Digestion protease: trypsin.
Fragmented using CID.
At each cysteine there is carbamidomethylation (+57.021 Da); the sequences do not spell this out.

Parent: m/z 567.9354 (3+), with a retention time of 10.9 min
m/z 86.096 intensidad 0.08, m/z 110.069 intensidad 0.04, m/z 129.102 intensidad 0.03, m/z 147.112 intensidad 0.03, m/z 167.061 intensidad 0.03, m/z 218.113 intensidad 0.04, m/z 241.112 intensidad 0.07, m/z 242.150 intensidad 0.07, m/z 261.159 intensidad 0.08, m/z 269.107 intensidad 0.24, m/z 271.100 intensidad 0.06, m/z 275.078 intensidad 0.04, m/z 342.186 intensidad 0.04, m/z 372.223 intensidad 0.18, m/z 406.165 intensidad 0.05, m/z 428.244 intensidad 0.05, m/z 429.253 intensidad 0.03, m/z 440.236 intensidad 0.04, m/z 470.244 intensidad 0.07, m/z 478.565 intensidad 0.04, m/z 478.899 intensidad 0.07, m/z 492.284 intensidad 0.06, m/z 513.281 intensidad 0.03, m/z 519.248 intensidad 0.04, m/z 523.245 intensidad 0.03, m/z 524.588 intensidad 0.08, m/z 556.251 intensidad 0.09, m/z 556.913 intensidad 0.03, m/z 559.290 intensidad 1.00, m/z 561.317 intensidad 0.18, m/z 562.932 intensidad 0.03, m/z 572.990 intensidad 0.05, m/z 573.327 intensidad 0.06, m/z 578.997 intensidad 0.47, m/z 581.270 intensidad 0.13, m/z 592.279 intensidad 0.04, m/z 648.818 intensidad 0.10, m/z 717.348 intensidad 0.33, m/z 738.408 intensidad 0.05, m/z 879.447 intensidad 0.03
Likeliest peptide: MHHIGCQLCFSRR
Assignment confidence: probable
Modifications: only the fixed ones
Molecular formula: C70H112N26O18S3
Monoisotopic mass: 1700.7810 Da
Matched intensity: 26%
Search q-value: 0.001
Observed mass: 1700.784 Da
Order taken from the database: M1-H2, G5-R13
Interpreted peaks: 592.279 -> y9++, 648.818 -> y10++, 717.348 -> y11++, 478.565 -> y11+++, 269.107 -> b2, 406.165 -> b3, 519.248 -> b4, 241.112 -> a2, 86.096 -> L/I immonium, 110.069 -> H immonium, 478.899 -> y11+++ 13C